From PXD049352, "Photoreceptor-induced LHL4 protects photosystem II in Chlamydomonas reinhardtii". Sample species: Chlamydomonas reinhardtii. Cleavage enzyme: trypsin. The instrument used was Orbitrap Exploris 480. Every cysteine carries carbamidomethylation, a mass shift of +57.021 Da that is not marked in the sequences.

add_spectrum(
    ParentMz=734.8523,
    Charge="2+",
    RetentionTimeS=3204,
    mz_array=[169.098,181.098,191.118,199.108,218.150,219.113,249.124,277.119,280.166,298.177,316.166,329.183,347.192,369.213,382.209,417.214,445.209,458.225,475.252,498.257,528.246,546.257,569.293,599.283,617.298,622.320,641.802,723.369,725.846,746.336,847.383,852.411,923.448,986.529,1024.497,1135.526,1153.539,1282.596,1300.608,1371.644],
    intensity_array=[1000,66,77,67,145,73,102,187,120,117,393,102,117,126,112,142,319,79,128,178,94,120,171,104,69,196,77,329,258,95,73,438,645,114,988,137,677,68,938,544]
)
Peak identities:
m/z 218.150: y2 +AK
m/z 347.192: y3 +E
m/z 475.252: y4 +Q
m/z 622.320: y5 +F
m/z 723.369: y6 +T
m/z 852.411: y7 +E
m/z 923.448: y8 +A
m/z 1024.497: y9 +T
m/z 1153.539: y10 +E
m/z 1300.608: y11 +F
m/z 1371.644: y12 +A
m/z 169.098: b2 +PA
m/z 316.166: b3 +F
m/z 445.209: b4 +E
m/z 546.257: b5 +T
m/z 617.298: b6 +A
m/z 746.336: b7 +E
m/z 847.383: b8 +T
m/z 329.183: y3-H2O
m/z 458.225: y4-NH3
m/z 1135.526: y10-H2O
m/z 1282.596: y11-H2O
m/z 641.802: y11-H2O++
m/z 528.246: b5-H2O
m/z 599.283: b6-H2O
m/z 417.214: a4
m/z 725.846: parent-H2O++
m/z 191.118: int. AF-CO
m/z 219.113: int. AF
m/z 249.124: int. TF
m/z 277.119: int. FE
Top hit: PAFETAETFQEAK
Conf.: 0.99
Molecular formula: C66H97N15O23; Error: +1.3 ppm; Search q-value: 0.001; Protein match: Phytoene dehydrogenase (PDS, Q6J213); Precursor neutral mass: 1467.690 Da